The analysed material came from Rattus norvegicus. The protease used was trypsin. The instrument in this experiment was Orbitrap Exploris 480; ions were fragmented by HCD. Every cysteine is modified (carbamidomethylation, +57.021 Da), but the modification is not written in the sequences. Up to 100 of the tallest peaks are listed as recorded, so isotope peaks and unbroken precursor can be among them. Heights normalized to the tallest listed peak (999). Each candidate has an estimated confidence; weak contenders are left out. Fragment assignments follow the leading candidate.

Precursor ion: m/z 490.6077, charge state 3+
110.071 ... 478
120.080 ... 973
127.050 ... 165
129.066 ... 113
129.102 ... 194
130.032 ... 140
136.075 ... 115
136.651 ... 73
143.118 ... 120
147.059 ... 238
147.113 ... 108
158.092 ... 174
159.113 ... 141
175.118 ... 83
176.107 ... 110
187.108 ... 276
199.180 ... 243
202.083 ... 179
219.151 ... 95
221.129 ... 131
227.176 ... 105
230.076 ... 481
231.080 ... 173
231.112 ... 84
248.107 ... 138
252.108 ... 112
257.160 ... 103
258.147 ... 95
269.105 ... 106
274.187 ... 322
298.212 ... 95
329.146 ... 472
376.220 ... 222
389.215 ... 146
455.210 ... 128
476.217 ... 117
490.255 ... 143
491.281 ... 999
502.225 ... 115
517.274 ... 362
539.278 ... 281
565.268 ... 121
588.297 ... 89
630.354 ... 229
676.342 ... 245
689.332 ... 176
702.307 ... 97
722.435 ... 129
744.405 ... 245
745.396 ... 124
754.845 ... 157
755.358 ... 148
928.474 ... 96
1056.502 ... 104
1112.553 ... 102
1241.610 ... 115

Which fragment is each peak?
y1-NH3 158.092
y1 175.118
a2 199.180
b2 227.176
y2-NH3 257.160
y2 274.187
b3 298.212
y3 389.215
y4 517.274
y5 630.354
y6 744.405
y9-NH3 1056.502

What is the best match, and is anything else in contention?
LLAVNNTNLQDVR (very high)

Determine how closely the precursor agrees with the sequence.
Calculated m/z 490.6072 implies an error of +1.0 ppm.

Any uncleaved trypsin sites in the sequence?
No.